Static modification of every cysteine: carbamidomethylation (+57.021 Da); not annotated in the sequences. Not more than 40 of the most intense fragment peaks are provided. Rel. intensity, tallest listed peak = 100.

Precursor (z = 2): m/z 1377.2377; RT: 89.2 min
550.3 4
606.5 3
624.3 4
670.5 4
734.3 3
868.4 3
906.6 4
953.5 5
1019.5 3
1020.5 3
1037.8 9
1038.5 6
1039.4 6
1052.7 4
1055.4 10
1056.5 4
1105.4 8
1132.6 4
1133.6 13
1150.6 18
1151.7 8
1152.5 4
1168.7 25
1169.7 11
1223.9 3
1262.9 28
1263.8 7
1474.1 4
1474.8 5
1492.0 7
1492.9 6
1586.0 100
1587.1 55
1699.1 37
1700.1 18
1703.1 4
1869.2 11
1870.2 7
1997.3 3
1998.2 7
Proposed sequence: GSNASQPDGAGIIPLLPIVYETTIGAAK (prob. 0.90)
Modifications: none; Theoretical neutral mass: 2752.4647 Da; Share of listed intensity explained: 85%; Cleavages seen: 9 of 27; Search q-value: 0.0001; Precursor neutral mass: 2752.461 Da
Assignments: 624.3: b7-H2O+, 868.4: b10-NH3+, 906.6: y17++, 953.5: y9+, 1037.8: b12-H2O+, 1038.5: b12-NH3+, 1052.7: y10+, 1055.4: b12+, 1056.5: b12+ 13C, 1105.4: y22++, 1150.6: b13-H2O+, 1168.7: b13+, 1169.7: b13+ 13C, 1262.9: y12+, 1263.8: y12+ 13C, 1474.1: b16-H2O+, 1474.8: b16-NH3+, 1492.0: b16+, 1492.9: b16+ 13C, 1586.0: y15+, 1587.1: y15+ 13C, 1699.1: y16+, 1700.1: y16+ 13C, 1869.2: y18+, 1870.2: y18+ 13C, 1997.3: y20+

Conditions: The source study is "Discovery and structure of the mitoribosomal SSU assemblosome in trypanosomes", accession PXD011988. Source organism: Trypanosoma brucei brucei TREU927. Sample details: strain: TREU927; material: affinity-purified mitoribosomal small subunit assembly intermediate. For digestion, trypsin was used. Note that the instrument was LTQ Orbitrap Elite. Expect fragment mass errors of up to 0.5 m/z.